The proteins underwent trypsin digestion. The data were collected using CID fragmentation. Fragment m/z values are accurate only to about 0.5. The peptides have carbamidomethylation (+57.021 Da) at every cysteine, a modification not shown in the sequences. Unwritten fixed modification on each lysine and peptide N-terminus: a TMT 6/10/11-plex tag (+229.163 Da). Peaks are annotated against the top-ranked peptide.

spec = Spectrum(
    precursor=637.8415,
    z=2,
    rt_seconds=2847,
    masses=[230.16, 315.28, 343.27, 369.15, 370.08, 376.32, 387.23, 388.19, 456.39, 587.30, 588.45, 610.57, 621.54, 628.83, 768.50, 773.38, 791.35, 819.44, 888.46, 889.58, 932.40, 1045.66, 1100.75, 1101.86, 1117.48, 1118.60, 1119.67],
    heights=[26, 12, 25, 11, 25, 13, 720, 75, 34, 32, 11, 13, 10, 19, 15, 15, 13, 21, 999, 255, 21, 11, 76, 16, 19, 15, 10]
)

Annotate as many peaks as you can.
{"387.23": "y3 +PDR", "819.44": "y6 +MWD", "932.40": "y7 +I", "343.27": "b1 +L", "456.39": "b2 +I", "587.30": "b3 +M", "888.46": "b5 +WD", "1100.75": "b7 +PD", "370.08": "y3-NH3", "315.28": "a1", "388.19": "y3 isotope", "588.45": "b3 isotope", "889.58": "b5 isotope", "1101.86": "b7 isotope"}

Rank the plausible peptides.
LIMWDPDR
Confidence in the match: secure
Other possibilities: none

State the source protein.
MAGUK p55 subfamily member 2 (MPP2, Q14168), residues 394 to 401.

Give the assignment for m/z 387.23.
The identity of the m/z 387.23 peak is y3: the last 3 residues (PDR), charge 1+.